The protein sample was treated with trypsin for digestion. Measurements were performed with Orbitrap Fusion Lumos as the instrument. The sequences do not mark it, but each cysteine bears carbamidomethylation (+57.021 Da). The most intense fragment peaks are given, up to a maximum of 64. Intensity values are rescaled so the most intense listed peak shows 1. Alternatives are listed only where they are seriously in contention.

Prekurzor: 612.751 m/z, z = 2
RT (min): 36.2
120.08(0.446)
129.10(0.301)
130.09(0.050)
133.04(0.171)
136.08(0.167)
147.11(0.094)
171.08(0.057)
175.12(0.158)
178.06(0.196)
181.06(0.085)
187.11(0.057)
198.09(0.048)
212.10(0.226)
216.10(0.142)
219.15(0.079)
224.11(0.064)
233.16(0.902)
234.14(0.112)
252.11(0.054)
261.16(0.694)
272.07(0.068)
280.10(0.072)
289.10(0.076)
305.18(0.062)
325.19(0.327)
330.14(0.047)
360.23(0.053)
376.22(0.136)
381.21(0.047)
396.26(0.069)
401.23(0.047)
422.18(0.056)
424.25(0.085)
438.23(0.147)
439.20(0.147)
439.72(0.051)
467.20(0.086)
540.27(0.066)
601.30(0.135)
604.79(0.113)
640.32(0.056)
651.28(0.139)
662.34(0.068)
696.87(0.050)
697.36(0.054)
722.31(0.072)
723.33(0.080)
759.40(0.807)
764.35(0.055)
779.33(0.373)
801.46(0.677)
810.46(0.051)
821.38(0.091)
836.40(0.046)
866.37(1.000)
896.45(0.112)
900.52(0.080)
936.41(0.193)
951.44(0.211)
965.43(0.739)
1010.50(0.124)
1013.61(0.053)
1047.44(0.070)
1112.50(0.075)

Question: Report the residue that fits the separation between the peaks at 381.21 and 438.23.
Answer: gap=57.02; residue=glycine (G); residue mass=57.02

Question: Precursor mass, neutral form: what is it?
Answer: Taking the proton mass 1.00728 off the m/z and then multiplying by 2 gives 1223.487 Da.

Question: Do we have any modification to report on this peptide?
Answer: No modifications to list.

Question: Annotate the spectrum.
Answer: F immonium (120.08), y1-H2O (129.10), y1-NH3 (130.09), a1 (133.04), Y immonium (136.08), y1 (147.11), y2 (234.14), b2-NH3 (272.07), b2 (289.10), y3 (381.21), y4 (438.23), y5 (601.30), y7 (821.38), y8 (936.41), y9-NH3 (1047.44)

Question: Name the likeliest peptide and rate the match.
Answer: CQDGYYGFSK, probability 0.99
Looks chimeric with: LFVSGACDASAK (2+), giving b2 (261.16), y3 (305.18), b3 (360.23), y4 (376.22), y6 (651.28), y7 (722.31), y8 (779.33), y9 (866.37), y10 (965.43), y11 (1112.50)